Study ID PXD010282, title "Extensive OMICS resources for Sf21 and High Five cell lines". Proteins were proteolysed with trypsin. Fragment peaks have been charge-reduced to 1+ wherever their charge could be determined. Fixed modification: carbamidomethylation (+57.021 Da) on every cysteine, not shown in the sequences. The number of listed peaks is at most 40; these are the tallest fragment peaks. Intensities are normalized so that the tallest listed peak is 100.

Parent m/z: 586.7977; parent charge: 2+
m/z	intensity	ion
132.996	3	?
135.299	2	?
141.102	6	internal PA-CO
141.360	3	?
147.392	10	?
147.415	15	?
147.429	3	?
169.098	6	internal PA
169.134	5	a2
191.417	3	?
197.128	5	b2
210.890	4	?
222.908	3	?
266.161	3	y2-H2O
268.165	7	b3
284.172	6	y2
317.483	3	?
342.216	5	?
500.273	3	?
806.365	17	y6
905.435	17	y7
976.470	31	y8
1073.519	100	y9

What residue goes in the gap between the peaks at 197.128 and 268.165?
Subtraction gives 71.037, which matches the residue mass of alanine (A) (71.037).

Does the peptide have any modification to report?
No, none to report.

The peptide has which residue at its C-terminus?
K (lysine).

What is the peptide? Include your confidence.
VPAVCQYAHK, 99%

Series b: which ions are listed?
b2 and b3.

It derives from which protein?
Piwi-like protein Siwi (LOC118265344, A0A9R0CYR6, Spodoptera frugiperda), residues 943 to 952; it is shared, with other genes numbering 6.

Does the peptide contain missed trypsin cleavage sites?
There are none.

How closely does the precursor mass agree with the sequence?
The deviation from the calculated m/z of 586.7977 is 0.0 ppm.